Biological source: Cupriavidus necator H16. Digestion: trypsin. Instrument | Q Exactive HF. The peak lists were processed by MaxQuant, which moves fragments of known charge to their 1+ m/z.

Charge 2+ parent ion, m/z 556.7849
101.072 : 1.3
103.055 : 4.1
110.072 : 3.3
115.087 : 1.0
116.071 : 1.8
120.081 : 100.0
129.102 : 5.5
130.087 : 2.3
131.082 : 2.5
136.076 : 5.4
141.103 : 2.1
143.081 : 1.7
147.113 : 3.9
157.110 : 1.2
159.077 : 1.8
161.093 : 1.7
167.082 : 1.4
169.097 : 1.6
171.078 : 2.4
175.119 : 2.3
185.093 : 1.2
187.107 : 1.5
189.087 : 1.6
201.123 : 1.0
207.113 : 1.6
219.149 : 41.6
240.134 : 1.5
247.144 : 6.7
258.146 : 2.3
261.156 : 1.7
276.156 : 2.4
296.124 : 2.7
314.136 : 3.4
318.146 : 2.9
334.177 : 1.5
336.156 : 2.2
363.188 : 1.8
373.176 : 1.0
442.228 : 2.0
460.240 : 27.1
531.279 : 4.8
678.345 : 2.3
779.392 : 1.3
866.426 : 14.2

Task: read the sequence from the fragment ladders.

The neutral mass is 1111.555 Da for the 2+ precursor at m/z 556.7849.

y fragments, read from the C-terminus, starting with one water and one proton (19.018):
y1 147.113: +128.095 = K
y2 276.156: +129.043 = E
y3 363.188: +87.032 = S
y4 460.240: +97.052 = P
y5 531.279: +71.039 = A
y6 678.345: +147.066 = F
y7 779.392: +101.047 = T
y8 866.426: +87.034 = S
The gap from the last y ion to the whole peptide (MH+) is 246.14, which corresponds to a gap, perhaps F + V

Series: b; read from: N-terminus; start: a proton (1.007):
b2 247.144: +246.137 = a gap, perhaps F + V
b3 334.177: +87.033 = S

Sequence with mass gaps: [gap 246.137]STFAPSEK.

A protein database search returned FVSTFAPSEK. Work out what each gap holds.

FV accounts for the 246.137 gap (calc. 246.137).
Peptide mass: 1111.555 Da (calculated).

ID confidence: very high
Peak identities: Imm-F 120.081; y1-H2O+ 129.102; y1-NH3+ 130.087; internal-AP-CO 141.103; y1+ 147.113; internal-ST-CO 161.093; internal-PS-H2O 167.082; internal-AP 169.097; internal-ST-H2O 171.078; internal-PS 185.093; internal-VS 187.107; internal-ST 189.087; a2+ 219.149; b2+ 247.144; y2-H2O+ 258.146; y2+ 276.156; internal-PSE-H2O 296.124; internal-PSE 314.136; internal-STF-H2O 318.146; b3+ 334.177; internal-STF 336.156; y3+ 363.188; y4-H2O+ 442.228; y4+ 460.240; y5+ 531.279; y6+ 678.345; y7+ 779.392; y8+ 866.426